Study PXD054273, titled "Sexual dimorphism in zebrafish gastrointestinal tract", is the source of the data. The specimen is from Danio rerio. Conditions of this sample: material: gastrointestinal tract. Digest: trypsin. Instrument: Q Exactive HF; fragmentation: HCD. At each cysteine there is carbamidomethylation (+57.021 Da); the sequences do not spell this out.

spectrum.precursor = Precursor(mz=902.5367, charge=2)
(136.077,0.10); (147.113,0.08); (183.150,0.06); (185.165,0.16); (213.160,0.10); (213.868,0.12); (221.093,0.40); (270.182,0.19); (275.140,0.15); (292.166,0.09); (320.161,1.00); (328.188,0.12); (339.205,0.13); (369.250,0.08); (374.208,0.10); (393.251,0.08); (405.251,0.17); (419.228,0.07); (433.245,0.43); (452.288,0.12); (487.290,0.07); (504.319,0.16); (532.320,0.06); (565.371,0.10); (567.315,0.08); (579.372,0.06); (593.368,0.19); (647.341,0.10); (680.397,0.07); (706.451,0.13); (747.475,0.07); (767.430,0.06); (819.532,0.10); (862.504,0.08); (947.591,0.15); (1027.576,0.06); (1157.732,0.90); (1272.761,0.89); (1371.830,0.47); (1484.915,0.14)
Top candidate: YGVLVDPIQIISLFVK
How sure: 0.99
Calculated mass: 1803.0546 Da; Precursor mass error: +2.3 ppm; Explained intensity: 87%; Bonds covered: 11 of 15; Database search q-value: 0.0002; Protein match: O-acyltransferase (dgat1a, Q6P3J0); Neutral mass: 1803.059 Da; Residues whose order the peaks leave open: Y1-G2, P7-I8, S12-L13, F14-V15
Fragment annotation:
* 136.077 = imm Y
* 147.113 = y1
* 185.165 = int(VL-CO)
* 213.160 = int(VL)
* 221.093 = b2
* 270.182 = int(GVL)
* 292.166 = a3
* 320.161 = b3
* 328.188 = int(LVD)
* 339.205 = int(PIQ)
* 369.250 = int(GVLV)
* 393.251 = y3
* 405.251 = a4
* 433.245 = b4
* 452.288 = int(PIQI)
* 504.319 = a5
* 532.320 = b5
* 565.371 = int(PIQII)
* 579.372 = y10^2
* 593.368 = y5
* 647.341 = b6
* 706.451 = y6
* 819.532 = y7
* 947.591 = y8
* 1157.732 = y10
* 1272.761 = y11
* 1371.830 = y12
* 1484.915 = y13